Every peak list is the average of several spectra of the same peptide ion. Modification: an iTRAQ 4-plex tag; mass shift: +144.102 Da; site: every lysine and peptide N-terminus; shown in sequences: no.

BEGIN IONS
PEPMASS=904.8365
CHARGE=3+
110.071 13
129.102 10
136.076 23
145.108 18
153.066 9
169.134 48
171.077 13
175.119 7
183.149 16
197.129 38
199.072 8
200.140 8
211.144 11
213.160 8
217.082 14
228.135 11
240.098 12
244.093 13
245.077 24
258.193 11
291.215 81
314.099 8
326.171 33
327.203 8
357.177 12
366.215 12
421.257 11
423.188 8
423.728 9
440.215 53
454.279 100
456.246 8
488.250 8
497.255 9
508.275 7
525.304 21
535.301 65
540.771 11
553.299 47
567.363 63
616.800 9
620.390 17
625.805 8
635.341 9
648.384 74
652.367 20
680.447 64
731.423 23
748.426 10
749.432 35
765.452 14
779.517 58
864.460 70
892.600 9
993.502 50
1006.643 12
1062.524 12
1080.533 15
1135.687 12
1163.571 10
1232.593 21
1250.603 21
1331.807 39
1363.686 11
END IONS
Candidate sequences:
- IYNLTDESTSIPVENIVLLYK 0.99
Modified residues: only the fixed ones; Matched intensity: 85%
Matched peaks: y(2) 454.279 | y(1) 291.215 | b(4) 648.384 | b(6) 864.460 | b(3) 535.301 | y(4) 680.447 | y(3) 567.363 | y(5) 779.517 | PVEN internal 440.215 | b(7) 993.502 | PV-CO internal 169.134 | PVENI internal 553.299 | y(10) 1331.807 | PV internal 197.129 | b(5) 749.432 | PVE internal 326.171 | DE internal 245.077 | b(5)-H2O 731.423 | imm(Y) 136.076 | b(10)-H2O 1250.603 | PVENIV internal 652.367 | tag ion 145.108 | a(4) 620.390 | IP-CO internal 183.149 | b(8) 1080.533 | TD internal 217.082 | EN internal 244.093 | ENI internal 357.177 | y(8) 1135.687 | y(7) 1006.643 | b(8)-H2O 1062.524 | NL internal 228.135 | IP internal 211.144 | b(11)-H2O 1363.686 | b(1) 258.193 | b(2) 421.257 | b(9)-H2O 1163.571 | y(6) 892.600 | TD-H2O internal 199.072 | NIV internal 327.203 | VENI internal 456.246 | NL-CO internal 200.140 | IV internal 213.160

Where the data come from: The sample under study is from Plasmodium falciparum. The experiment used HCD for fragmentation.